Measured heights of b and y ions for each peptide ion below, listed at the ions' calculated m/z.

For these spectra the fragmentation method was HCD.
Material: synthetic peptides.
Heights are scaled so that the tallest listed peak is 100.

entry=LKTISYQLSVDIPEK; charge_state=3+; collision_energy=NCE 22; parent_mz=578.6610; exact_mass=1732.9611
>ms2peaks
147.11 = 4% y1
187.11 = 8% y3^2
242.19 = 12% b2
276.16 = 2% y2
343.23 = 2% b3
350.70 = 7% y6^2
353.71 = 3% b6^2
373.21 = 46% y3
394.21 = 16% y7^2
417.74 = 44% b7^2
450.76 = 15% y8^2
456.32 = 8% b4
474.28 = 17% b8^2
486.29 = 18% y4
514.78 = 8% y9^2
517.80 = 12% b9^2
543.35 = 6% b5
567.33 = 6% b10^2
596.32 = 4% y10^2
601.32 = 62% y5
624.85 = 7% b11^2
639.83 = 2% y11^2
681.39 = 1% b12^2
700.39 = 46% y6
706.41 = 13% b6
746.90 = 3% y13^2
787.42 = 100% y7
810.95 = 3% y14^2
834.47 = 38% b7
900.50 = 42% y8
947.56 = 10% b8
1028.56 = 3% y9
1034.59 = 4% b9
1248.68 = 2% b11
1278.66 = 1% y11

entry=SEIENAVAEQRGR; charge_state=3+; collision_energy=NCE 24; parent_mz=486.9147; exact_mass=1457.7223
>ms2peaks
175.12 = 2% y1
217.08 = 34% b2
330.17 = 4% b3
358.69 = 3% y6^2
408.23 = 5% y7^2
443.75 = 5% y8^2
459.21 = 1% b4
500.77 = 23% y9^2
565.29 = 57% y10^2
573.25 = 1% b5
621.83 = 100% y11^2
686.35 = 5% y12^2

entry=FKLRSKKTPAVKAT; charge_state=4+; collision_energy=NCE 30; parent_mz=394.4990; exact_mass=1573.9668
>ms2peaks
120.07 = 61% y1
191.10 = 10% y2
276.17 = 12% b2
293.68 = 100% y6^2
319.20 = 40% y3
330.55 = 20% b8^3
362.90 = 7% b9^3
380.75 = 5% b6^2
386.58 = 10% b10^3
389.25 = 4% b3
418.27 = 36% y4
419.60 = 7% b11^3
433.94 = 19% y12^3
444.79 = 60% b7^2
462.30 = 11% b12^3
476.64 = 20% y13^3
485.98 = 11% b13^3
489.30 = 31% y5
495.32 = 29% b8^2
579.36 = 10% b10^2
586.36 = 43% y6
628.90 = 24% b11^2
650.41 = 5% y12^2
714.46 = 8% y13^2
760.48 = 19% b6

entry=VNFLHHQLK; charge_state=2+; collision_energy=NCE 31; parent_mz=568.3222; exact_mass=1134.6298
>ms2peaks
147.11 = 33% y1
214.12 = 100% b2
260.20 = 22% y2
331.69 = 20% y5^2
361.19 = 60% b3
388.26 = 17% y3
438.73 = 21% b7^2
461.77 = 47% y7^2
474.27 = 5% b4
495.27 = 8% b8^2
518.79 = 76% y8^2
525.31 = 73% y4
611.33 = 20% b5
662.37 = 85% y5
748.39 = 21% b6
775.46 = 50% y6
876.45 = 26% b7
922.53 = 55% y7
989.53 = 14% b8
1036.57 = 18% y8

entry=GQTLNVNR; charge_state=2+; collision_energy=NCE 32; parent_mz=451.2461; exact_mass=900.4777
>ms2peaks
175.12 = 12% y1
186.09 = 37% b2
287.14 = 10% b3
289.16 = 15% y2
388.23 = 20% y3
502.27 = 74% y4
615.36 = 50% y5
716.40 = 100% y6

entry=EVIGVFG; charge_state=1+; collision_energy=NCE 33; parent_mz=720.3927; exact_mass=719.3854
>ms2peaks
223.11 = 70% y2
229.12 = 69% b2
322.18 = 5% y3
342.20 = 12% b3
379.20 = 3% y4
399.22 = 100% b4
492.28 = 8% y5
498.29 = 16% b5